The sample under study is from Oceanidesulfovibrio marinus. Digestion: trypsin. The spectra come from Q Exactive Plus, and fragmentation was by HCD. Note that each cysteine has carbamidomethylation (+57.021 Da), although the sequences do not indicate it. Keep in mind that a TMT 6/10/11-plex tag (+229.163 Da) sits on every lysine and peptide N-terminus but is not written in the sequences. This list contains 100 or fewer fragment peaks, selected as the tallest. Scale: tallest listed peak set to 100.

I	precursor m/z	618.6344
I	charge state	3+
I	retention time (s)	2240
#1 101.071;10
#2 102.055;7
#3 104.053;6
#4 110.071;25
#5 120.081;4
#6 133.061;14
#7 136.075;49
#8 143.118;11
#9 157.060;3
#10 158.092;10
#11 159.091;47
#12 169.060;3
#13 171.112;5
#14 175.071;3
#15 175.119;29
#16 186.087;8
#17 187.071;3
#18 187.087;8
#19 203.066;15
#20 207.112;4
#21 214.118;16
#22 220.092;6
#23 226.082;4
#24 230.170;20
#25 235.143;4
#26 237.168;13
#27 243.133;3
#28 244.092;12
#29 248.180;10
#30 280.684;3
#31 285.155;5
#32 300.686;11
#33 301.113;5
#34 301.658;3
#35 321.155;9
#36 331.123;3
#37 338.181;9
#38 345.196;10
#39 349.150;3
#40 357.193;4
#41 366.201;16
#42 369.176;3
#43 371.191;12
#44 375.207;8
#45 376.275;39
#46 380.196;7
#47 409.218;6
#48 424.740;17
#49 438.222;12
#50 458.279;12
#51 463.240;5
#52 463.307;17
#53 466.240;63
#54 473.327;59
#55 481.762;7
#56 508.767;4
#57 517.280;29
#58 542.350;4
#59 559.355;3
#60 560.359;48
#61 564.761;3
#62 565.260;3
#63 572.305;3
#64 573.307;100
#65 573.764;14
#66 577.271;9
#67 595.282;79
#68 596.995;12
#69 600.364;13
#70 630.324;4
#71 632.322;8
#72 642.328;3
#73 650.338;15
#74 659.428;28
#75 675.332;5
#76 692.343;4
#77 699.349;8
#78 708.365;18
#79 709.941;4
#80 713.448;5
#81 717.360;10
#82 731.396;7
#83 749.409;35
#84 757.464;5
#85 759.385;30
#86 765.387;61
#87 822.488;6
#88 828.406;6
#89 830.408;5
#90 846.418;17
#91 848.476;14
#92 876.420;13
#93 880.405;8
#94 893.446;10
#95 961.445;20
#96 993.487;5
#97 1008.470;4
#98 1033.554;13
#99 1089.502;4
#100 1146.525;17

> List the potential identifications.
1. DLDWSDQGIEGAYR [99%]

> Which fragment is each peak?
101.071 (immonium Q), 102.055 (immonium E), 136.075 (immonium Y), 143.118 (GI-CO internal), 158.092 (y1-NH3), 159.091 (immonium W), 169.060 (EG-H2O internal), 171.112 (GI internal), 175.071 (SD-CO internal), 175.119 (y1), 186.087 (QG internal), 187.071 (EG internal), 203.066 (SD internal), 230.170 (intact tag), 243.133 (IE internal), 244.092 (DQ internal), 301.113 (DQG internal), 321.155 (y2-NH3), 331.123 (SDQ internal), 338.181 (y2), 345.196 (b1), 371.191 (IEGA internal), 409.218 (y3), 438.222 (y8-H2O 2+), 458.279 (b2), 466.240 (y4), 573.307 (b3), 577.271 (y5-H2O), 595.282 (y5), 708.365 (y6), 731.396 (a4), 759.385 (b4), 765.387 (y7), 828.406 (b5-H2O), 846.418 (b5), 876.420 (y8-NH3), 893.446 (y8), 961.445 (b6), 1008.470 (y9), 1089.502 (b7), 1146.525 (b8)
Probable co-eluting peptide: MSTTVVNAYVSPK [z=3] - 376.275 (y1), 473.327 (y2), 560.359 (y3), 650.338 (b4), 659.428 (y4), 749.409 (b5), 822.488 (y5), 848.476 (b6), 1033.554 (b8)